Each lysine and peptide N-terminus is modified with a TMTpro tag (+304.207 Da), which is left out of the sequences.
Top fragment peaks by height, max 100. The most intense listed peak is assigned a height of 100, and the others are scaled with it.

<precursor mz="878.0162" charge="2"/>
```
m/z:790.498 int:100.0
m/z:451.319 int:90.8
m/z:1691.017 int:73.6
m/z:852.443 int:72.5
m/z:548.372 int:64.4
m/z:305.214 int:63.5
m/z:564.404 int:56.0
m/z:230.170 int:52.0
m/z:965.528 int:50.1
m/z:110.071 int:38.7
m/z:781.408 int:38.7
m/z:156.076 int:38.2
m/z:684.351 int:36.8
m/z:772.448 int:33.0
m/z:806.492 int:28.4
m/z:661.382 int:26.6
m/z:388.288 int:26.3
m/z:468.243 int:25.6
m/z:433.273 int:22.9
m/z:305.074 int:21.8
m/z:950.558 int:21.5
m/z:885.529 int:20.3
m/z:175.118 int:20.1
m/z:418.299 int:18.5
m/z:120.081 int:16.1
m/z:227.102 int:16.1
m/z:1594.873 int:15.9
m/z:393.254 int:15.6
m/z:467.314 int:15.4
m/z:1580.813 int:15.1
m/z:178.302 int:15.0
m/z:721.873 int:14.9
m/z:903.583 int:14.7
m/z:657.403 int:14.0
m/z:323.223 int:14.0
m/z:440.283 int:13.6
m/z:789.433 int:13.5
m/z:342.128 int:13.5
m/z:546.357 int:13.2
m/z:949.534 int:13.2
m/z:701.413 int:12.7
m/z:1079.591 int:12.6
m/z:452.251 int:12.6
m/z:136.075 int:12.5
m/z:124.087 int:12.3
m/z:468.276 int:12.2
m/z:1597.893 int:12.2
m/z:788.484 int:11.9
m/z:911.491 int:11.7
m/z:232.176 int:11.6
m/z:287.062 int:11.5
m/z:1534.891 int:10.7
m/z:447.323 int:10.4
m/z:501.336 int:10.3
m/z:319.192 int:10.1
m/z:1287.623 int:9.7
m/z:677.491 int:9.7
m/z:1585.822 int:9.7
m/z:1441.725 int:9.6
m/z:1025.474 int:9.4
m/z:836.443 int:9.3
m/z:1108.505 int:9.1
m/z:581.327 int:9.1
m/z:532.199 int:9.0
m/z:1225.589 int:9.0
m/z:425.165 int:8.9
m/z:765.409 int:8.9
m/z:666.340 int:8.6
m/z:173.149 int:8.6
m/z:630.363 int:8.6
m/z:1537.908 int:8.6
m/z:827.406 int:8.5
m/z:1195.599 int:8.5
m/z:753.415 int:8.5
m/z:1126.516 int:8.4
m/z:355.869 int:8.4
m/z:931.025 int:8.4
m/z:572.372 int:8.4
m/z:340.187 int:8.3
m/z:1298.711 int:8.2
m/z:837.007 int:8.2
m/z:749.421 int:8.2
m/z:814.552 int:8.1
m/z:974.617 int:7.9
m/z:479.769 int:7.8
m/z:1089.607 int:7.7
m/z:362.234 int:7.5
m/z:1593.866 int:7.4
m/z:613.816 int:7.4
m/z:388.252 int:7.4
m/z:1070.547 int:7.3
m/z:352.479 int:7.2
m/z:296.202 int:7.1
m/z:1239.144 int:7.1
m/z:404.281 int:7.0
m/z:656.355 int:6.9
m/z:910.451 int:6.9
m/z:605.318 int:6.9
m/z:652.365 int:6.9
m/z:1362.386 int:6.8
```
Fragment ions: {"451.319": "y1 +K", "564.404": "y2 +L", "790.498": "y4 +PE", "903.583": "y5 +I", "974.617": "y6 +A", "468.243": "b1 +M[+31.9898]", "581.327": "b2 +I", "652.365": "b3 +A", "781.408": "b4 +E", "852.443": "b5 +A", "965.528": "b6 +I", "753.415": "a4", "340.187": "int IPE", "305.214": "cleaved tag"}
Best match: M[+31.9898]IAEAIPELK
Estimated confidence: 90%
Other possibilities: none in contention
Elemental formula: C66[13C]14H137N13[15N]4O23S
Theoretical neutral mass: 1754.0145 Da
Precursor error: +1.9 ppm
Cleavages seen: 8 of 9
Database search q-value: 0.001
From protein: Malate dehydrogenase, mitochondrial (Mdh2, P08249)
Taxon: Mus musculus
Observed mass: 1754.018 Da

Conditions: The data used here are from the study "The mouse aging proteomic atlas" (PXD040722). The sample was obtained from Mus musculus. Sample conditions: strain: C57BL/6J; genotype: wild type; mixed in run: ages 6, 15, 24 and 30 months. Digestion enzyme: trypsin. Data were collected on Orbitrap Fusion Lumos.